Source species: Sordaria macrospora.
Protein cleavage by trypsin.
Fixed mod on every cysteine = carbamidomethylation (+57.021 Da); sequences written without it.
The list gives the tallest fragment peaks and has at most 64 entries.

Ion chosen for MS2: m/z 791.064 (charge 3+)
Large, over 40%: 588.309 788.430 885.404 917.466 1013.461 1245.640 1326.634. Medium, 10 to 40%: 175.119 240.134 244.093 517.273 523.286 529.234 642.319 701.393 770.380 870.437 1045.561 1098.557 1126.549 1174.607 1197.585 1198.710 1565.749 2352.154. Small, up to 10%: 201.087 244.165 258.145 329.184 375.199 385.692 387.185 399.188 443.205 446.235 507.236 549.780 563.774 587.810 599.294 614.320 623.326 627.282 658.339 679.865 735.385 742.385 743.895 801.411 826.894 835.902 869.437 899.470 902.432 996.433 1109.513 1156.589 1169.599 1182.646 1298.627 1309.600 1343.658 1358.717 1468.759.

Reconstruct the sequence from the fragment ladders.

The precursor at m/z 791.064 with charge 3+ has a neutral mass of 2370.170 Da.

y ladder as read from the C-terminus, with water plus a proton (19.018) as the base:
y1 175.119: +156.101 = R
y3 375.199: +200.080 = tentatively A + E, order unknown
y4 446.235: +71.036 = A
y5 517.273: +71.038 = A
y6 588.309: +71.036 = A
y7 701.393: +113.084 = L/I
y8 788.430: +87.037 = S
y9 917.466: +129.036 = E
y10 1045.561: +128.095 = K
y11 1174.607: +129.046 = E
y12 1245.640: +71.033 = A
y13 1358.717: +113.077 = L/I
Difference between MH+ and the last y ion: 1012.46 = an unread stretch

In the b series, reading runs from the N-terminus and begins at a proton (1.007):
b ion 529.234: +528.227 = an unread stretch
b ion 642.319: +113.085 = L/I
b ion 770.380: +128.061 = Q
b ion 885.404: +115.024 = D
b ion 1013.461: +128.057 = Q
b ion 1126.549: +113.088 = L/I
b ion 1197.585: +71.036 = A
b ion 1326.634: +129.049 = E

From these steps alone: {528.227}LQDQLAEKESLAAA{200.080}R. L stands for leucine or isoleucine, which have the same mass.

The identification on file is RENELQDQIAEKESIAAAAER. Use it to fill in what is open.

528.227 = RENE (calculated 528.229)
200.080 = AE (calculated 200.080)
Total: 2370.178 Da calculated, 2370.170 Da from the precursor.

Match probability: 99%
Identified fragments: y1 175.119; internal AE 201.087; internal EK-H2O 240.134; internal EN 244.093; internal EK 258.145; internal AEK 329.184; y3 375.199; b6++ 385.692; internal EKE 387.185; b7++ 443.205; y4 446.235; b8++ 507.236; y5 517.273; y10++ 523.286; b4 529.234; b9++ 563.774; y11++ 587.810; y6 588.309; b10++ 599.294; y12-H2O++ 614.320; y12++ 623.326; b5 642.319; y13++ 679.865; y7 701.393; y14-NH3++ 735.385; a6 742.385; y14++ 743.895; b6 770.380; y8 788.430; y15++ 801.411; b14-H2O++ 826.894; b14++ 835.902; b7 885.404; y9 917.466; b8-NH3 996.433; b8 1013.461; y10 1045.561; a9 1098.557; b9-NH3 1109.513; b9 1126.549; y11-H2O 1156.589; y11 1174.607; b10 1197.585; y12 1245.640; a11 1298.627; b11-NH3 1309.600; b11 1326.634; y13 1358.717; y14-H2O 1468.759; b13-H2O 1565.749